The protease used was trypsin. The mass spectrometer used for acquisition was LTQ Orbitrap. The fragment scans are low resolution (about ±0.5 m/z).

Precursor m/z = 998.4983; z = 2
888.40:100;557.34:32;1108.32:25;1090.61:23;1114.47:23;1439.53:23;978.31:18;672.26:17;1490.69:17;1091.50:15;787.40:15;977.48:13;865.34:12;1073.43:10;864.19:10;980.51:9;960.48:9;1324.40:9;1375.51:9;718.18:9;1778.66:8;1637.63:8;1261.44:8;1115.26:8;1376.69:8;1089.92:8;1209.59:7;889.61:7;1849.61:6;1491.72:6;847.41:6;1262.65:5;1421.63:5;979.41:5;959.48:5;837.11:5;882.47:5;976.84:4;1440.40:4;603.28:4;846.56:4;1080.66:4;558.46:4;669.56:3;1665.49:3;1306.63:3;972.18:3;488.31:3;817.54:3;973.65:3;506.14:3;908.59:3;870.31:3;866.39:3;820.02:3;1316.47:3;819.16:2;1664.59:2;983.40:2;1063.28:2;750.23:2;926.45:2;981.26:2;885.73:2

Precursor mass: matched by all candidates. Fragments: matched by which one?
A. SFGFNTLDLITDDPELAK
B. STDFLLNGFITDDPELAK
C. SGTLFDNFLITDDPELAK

Candidate C. Matched b and y ions stand at 13 for A, 13 for B and 20 for C.

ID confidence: almost certain, 99%
Interpreted peaks: b5-H2O (488.31) | b5 (506.14) | y5 (557.34) | y5 iso1 (558.46) | b6-H2O (603.28) | y6 (672.26) | b7-NH3 (718.18) | y7 (787.40) | b8-H2O (864.19) | b8-NH3 (865.34) | b8-NH3 iso1 (866.39) | y8-H2O (870.31) | y8 (888.40) | y16++ (926.45) | b9-H2O (977.48) | b9-NH3 (978.31) | b9-NH3 iso1 (979.41) | y9-H2O (983.40) | b10-H2O (1090.61) | b10 (1108.32) | y10 (1114.47) | b11 (1209.59) | y11 (1261.44) | b12-H2O (1306.63) | b12 (1324.40) | y12 (1375.51) | y12 iso1 (1376.69) | b13-H2O (1421.63) | b13 (1439.53) | b13 iso1 (1440.40) | y13 (1490.69) | y13 iso1 (1491.72) | y14 (1637.63) | b15 (1665.49) | b16 (1778.66) | b17 (1849.61)